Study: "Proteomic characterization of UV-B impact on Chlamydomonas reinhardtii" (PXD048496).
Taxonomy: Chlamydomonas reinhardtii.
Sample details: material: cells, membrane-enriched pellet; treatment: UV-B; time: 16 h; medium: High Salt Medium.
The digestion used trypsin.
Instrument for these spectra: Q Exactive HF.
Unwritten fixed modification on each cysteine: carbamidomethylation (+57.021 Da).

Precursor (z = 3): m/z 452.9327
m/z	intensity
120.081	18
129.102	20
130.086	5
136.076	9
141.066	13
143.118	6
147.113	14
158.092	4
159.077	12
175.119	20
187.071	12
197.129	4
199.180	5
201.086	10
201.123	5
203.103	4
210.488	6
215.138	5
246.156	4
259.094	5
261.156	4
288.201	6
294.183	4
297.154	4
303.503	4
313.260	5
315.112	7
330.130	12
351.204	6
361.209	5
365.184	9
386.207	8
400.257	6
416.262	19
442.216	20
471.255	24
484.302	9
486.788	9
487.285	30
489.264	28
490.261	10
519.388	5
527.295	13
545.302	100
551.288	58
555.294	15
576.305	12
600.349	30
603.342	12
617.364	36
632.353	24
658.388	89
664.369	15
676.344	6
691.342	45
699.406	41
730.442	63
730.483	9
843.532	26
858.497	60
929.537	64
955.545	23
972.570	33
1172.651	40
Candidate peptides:
1. IADKATVLEQLR (confidence 99%)
Explained intensity: 37%
Backbone bonds with an ion: 8 of 11
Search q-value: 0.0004
Protein: Uncharacterized protein (CHLRE_12g497350v5, A0A2K3D3G3)
Residues: 1312-1323
Species: Chlamydomonas reinhardtii
Peak assignments: y1 +R (175.119), y2 +L (288.201), y3 +Q (416.262), y4 +E (545.302), y5 +L (658.388), y7 +TV (858.497), y8 +A (929.537), y10 +DK (1172.651), b7 (699.406), y1-NH3 (158.092), y4-H2O (527.295)
Further peaks fit a co-eluting peptide: ADAEELLKENVK/3 at m/z 453.58, with y1 (147.113), b2 (187.071), y4 (489.264), y6 (730.442), y7 (843.532), y8 (972.570)